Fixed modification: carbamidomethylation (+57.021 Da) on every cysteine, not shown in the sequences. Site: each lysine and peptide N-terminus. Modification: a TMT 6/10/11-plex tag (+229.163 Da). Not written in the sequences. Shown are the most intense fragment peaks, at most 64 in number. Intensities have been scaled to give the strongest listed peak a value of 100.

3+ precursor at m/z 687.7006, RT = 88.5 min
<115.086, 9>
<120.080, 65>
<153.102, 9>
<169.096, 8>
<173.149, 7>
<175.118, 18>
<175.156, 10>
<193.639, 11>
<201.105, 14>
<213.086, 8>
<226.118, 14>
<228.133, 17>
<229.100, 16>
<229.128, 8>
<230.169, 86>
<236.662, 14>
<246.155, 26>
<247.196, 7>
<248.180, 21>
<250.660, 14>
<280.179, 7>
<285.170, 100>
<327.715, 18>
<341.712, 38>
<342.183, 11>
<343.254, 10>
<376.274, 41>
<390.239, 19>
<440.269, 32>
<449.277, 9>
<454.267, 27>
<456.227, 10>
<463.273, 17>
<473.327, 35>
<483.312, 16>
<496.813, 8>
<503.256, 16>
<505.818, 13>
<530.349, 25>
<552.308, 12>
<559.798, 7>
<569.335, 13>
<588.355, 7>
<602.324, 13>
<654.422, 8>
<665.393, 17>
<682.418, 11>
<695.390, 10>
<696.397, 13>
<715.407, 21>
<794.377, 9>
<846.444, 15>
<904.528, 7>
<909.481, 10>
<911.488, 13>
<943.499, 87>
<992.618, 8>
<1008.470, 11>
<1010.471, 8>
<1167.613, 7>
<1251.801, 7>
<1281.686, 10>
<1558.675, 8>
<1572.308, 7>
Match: RNS[Phospho]LPQIPMLNLEAR [almost certain, 99%]
Modifications: phosphorylation on S3 | Molecular formula: C83[13C]4H151N25[15N]O27PS | Theoretical neutral mass: 2060.0805 Da | Taxon: Homo sapiens | Precursor neutral mass: 2060.080 Da
Assignments:
  175.118 y1+
  246.155 y2+
  602.324 y5+
  715.407 y6+
  846.444 y7+
  943.499 y8+
  1281.686 y11+
  193.639 b1++
  250.660 b2++
  503.256 b6++
  559.798 b7++
  229.128 y2-NH3+
  1167.613 y10-NH3+
  569.335 b3-H3PO4+
  285.170 b3-H3PO4++
  682.418 b4-H3PO4+
  341.712 b4-H3PO4++
  390.239 b5-H3PO4++
  454.267 b6-H3PO4++
  342.183 internal-IPM
  456.227 internal-PMLN
  230.169 whole tag

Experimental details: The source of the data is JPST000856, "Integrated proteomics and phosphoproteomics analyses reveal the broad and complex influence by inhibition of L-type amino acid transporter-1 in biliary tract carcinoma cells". The sample was obtained from Homo sapiens. Proteins were cut into peptides with trypsin. Instrument of acquisition: Q Exactive.